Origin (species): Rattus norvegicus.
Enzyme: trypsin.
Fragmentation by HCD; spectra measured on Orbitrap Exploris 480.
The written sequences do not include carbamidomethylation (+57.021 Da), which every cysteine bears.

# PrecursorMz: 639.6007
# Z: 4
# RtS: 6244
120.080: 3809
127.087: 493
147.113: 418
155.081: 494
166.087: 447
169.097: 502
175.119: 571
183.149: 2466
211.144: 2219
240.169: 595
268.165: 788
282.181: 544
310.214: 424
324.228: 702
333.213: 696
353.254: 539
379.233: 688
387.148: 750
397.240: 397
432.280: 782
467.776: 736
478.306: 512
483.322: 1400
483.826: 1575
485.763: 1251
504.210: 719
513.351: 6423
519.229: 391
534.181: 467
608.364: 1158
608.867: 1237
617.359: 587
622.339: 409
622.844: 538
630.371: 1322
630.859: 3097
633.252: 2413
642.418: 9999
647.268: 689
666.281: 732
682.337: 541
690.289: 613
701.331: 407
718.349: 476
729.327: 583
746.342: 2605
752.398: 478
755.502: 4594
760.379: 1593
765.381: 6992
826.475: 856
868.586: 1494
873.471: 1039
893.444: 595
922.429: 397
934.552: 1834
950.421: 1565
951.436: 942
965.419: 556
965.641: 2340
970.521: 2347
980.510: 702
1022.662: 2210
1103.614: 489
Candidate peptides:
1. VDPNSKVM[Oxidation]QEEIFGPILPIVSVK, good
Mods: oxidation on M8 | Elemental formula: C116H191N27O35S | Calculated monoisotopic mass: 2554.3717 Da | Precursor error: +0.8 ppm | Cleavages seen: 8 of 22 | Organism: Rattus norvegicus | Peptide ends: one end was not made by the enzyme
Peaks accounted for:
147.113 → y1+
333.213 → y3+
432.280 → y4+
642.418 → y6+
755.502 → y7+
868.586 → y8+
965.641 → y9+
483.322 → y9++
1022.662 → y10+
826.475 → y15-NH3++
268.165 → int(GPI)
310.214 → int(PIV)
324.228 → int(PIL)
387.148 → int(QEE)
504.210 → int(VM[Oxidation]QE)
120.080 → Imm-F
483.826 → y9++ isotope